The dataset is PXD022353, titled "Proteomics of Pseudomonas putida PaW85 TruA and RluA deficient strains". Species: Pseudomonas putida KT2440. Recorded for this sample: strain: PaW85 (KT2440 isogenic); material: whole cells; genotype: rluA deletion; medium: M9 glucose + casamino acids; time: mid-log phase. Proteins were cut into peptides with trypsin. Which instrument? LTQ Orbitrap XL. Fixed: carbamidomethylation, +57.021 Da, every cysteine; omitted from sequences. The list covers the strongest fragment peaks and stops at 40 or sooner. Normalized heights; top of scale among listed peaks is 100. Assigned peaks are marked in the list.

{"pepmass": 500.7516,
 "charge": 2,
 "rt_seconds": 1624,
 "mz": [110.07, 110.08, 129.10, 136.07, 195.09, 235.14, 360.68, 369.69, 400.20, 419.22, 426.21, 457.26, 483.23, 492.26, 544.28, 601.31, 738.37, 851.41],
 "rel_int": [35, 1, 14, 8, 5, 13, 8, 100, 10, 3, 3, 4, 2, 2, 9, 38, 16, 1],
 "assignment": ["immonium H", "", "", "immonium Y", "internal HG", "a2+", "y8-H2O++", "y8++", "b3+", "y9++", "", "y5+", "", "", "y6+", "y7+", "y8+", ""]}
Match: YVHGSGPAGR - 0.99
Elemental formula: C43H65N15O13
Calculated monoisotopic mass: 999.4886 Da
Mass error: +0.0 ppm
Bond coverage: 5 of 9
Neutral mass: 999.489 Da
Order taken from the database: G6-R10